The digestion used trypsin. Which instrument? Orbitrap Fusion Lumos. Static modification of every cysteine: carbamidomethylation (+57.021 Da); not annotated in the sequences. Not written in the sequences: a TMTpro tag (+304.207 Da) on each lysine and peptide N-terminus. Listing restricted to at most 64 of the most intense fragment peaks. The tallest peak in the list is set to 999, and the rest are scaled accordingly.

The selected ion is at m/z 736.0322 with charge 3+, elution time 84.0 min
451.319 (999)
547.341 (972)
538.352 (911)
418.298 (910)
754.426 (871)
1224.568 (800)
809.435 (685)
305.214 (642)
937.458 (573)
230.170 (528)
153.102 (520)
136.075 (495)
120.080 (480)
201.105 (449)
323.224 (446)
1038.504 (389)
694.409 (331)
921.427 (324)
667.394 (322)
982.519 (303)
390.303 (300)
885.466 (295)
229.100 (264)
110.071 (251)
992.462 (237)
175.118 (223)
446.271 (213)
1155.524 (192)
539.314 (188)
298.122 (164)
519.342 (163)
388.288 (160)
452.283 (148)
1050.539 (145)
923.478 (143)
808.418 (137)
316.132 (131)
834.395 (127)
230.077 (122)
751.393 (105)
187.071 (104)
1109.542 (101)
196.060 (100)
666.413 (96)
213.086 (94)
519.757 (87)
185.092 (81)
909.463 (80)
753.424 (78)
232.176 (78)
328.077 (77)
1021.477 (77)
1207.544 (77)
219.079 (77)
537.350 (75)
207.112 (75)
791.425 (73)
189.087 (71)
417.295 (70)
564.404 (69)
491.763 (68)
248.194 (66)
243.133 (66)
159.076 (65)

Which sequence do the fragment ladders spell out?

Precursor: m/z 736.0322; charge: 3+; neutral mass: 2205.075 Da.

Beginning at water plus a proton (19.018), read the y ions from the C-terminus:
y1 451.319: +432.301 = K(+304.21)
y2 538.352: +87.033 = S
y3 667.394: +129.042 = E
y4 754.426: +87.032 = S
y5 885.466: +131.040 = M
y6 982.519: +97.053 = P
From the final y ion to the full peptide (MH+): 1223.56 = a stretch that the mass alone does not identify

b fragments, read from the N-terminus, starting with one proton (1.007):
b1 418.298: +417.291 = L/I with the terminal +304.21
b2 547.341: +129.043 = E
b3 694.409: +147.068 = F
b4 809.435: +115.026 = D
b5 923.478: +114.043 = N
b6 1038.504: +115.026 = D
b7 1109.542: +71.038 = A
b8 1224.568: +115.026 = D

The peptide assignment is IEFDNDADPMSESK, for which the calculated mass is 2205.076 Da. Caveat: nothing in these steps tells L from I.

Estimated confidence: 99%
Assignments:
y1 +K: 451.32
y2 +S: 538.35
y3 +E: 667.39
y4 +S: 754.43
y5 +M: 885.47
y6 +P: 982.52
y6(2+): 491.76
b1 +I: 418.30
b2 +E: 547.34
b3 +F: 694.41
b4 +D: 809.44
b5 +N: 923.48
b6 +D: 1038.50
b7 +A: 1109.54
b8 +D: 1224.57
b4-18: 791.43
b6-17: 1021.48
b8-17: 1207.54
a1: 390.30
a2: 519.34
a3: 666.41
DA-28 internal: 159.08
DP-28 internal: 185.09
DA internal: 187.07
PM-28 internal: 201.11
DP internal: 213.09
MS internal: 219.08
PM internal: 229.10
DN internal: 230.08
PMS-18 internal: 298.12
PMS internal: 316.13
imm F: 120.08
cleaved tag: 305.21